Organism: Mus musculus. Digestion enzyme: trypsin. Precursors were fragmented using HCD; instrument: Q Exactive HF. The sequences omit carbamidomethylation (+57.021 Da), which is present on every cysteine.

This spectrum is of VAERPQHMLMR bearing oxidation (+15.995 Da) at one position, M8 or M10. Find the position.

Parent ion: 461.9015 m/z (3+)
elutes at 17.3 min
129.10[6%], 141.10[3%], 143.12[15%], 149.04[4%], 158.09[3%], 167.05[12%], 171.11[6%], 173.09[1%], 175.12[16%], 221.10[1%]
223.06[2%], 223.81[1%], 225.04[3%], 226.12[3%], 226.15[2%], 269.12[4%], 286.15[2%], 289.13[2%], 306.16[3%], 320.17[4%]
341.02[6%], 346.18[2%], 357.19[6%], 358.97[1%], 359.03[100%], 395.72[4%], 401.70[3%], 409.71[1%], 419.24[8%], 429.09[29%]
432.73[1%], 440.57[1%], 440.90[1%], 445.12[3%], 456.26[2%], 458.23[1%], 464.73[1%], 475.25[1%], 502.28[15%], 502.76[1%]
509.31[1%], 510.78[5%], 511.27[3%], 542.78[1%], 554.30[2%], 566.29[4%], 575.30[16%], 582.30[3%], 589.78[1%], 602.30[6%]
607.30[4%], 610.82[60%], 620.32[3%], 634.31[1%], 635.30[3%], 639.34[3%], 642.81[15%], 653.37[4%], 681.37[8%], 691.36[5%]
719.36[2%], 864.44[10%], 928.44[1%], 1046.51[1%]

The peptide is VAERPQHM(+15.99)LMR; the site is M8. What is seen for y2 at 306.16 and y3 at 419.24 fits M8 and does not fit M10.

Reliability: 99%
Assignments: [(143.12, "a2"), (158.09, "y1-NH3"), (171.11, "b2"), (175.12, "y1"), (289.13, "y2-NH3"), (306.16, "y2"), (357.19, "internal AER"), (409.71, "b7^2"), (419.24, "y3"), (432.73, "y7-CH4SO^2"), (440.57, "parent-CH4SO^3"), (440.90, "parent-CH4SO^3 M+1"), (456.26, "b4"), (464.73, "y7^2"), (502.28, "y4-CH4SO"), (510.78, "y8-CH4SO^2"), (542.78, "y8^2"), (575.30, "y9-CH4SO^2"), (607.30, "y9^2"), (610.82, "y10-CH4SO^2"), (634.31, "y10-NH3^2"), (639.34, "y5-CH4SO"), (642.81, "y10^2"), (653.37, "a6"), (681.37, "b6"), (928.44, "y7")]